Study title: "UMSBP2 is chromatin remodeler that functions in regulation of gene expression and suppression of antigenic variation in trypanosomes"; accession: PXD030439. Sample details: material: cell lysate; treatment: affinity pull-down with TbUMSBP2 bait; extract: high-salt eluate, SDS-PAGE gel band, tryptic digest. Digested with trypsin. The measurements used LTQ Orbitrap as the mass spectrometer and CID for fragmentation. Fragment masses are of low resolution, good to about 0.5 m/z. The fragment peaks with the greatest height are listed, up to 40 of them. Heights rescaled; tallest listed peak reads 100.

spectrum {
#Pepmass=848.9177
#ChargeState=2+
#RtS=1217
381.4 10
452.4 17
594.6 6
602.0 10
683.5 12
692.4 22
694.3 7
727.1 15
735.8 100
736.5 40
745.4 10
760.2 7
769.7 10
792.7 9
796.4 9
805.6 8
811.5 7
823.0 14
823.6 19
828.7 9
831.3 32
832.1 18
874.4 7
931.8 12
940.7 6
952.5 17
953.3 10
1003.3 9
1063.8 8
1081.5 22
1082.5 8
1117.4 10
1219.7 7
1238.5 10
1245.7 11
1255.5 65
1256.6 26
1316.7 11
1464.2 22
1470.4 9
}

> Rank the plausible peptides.
1. LISKC[Propionamide]EEENQAFSK (fairly confident)

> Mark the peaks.
381.4 -> y3; 452.4 -> y4; 683.5 -> y11-18^2+; 692.4 -> y11^2+; 694.3 -> y6; 735.8 -> y12^2+; 745.4 -> b6; 792.7 -> y13^2+; 805.6 -> y7-18; 823.6 -> y7; 874.4 -> b7; 952.5 -> y8; 953.3 -> y8 isotope; 1003.3 -> b8; 1081.5 -> y9; 1082.5 -> y9 isotope; 1117.4 -> b9; 1238.5 -> y10-17; 1245.7 -> b10; 1255.5 -> y10; 1256.6 -> y10 isotope; 1316.7 -> b11

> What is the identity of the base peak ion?
Identity of m/z 735.8: y12^2+ - the last 12 residues (SKCEEENQAFSK), charge 2+.

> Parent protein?
73 kDa paraflagellar rod protein (PFRC, Q26789), residues 237 to 250.